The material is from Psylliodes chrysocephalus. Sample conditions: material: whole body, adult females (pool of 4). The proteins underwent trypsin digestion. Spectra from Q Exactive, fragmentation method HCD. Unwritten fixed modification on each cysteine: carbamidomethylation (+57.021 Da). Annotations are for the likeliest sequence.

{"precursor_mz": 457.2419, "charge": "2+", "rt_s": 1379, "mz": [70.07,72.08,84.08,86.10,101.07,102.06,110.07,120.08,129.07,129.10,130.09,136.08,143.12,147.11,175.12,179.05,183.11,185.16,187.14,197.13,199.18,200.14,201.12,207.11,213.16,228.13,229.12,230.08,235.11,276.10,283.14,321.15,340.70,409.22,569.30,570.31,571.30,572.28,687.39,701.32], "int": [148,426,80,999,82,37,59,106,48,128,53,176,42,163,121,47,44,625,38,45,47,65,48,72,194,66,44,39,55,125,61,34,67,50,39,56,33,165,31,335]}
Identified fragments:
y1 +R	175.12
y3 +AY	409.22
y4 +Y	572.28
y5 +E	701.32
b2 +LV	213.16
y2-NH3	321.15
a2	185.16
int(VE-CO)	201.12
int(VE)	229.12
V immonium	72.08
L/I immonium	86.10
E immonium	102.06
Y immonium	136.08
Top candidate: LVEYAYR
Probability: 0.95
Modifications: none
Molecular formula: C43H64N10O12
Calculated monoisotopic mass: 912.4705 Da
Error: -1.4 ppm
Share of listed intensity explained: 64%
Bonds covered: 4 of 6
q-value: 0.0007
Protein's organism: Psylliodes chrysocephalus
Observed mass: 912.469 Da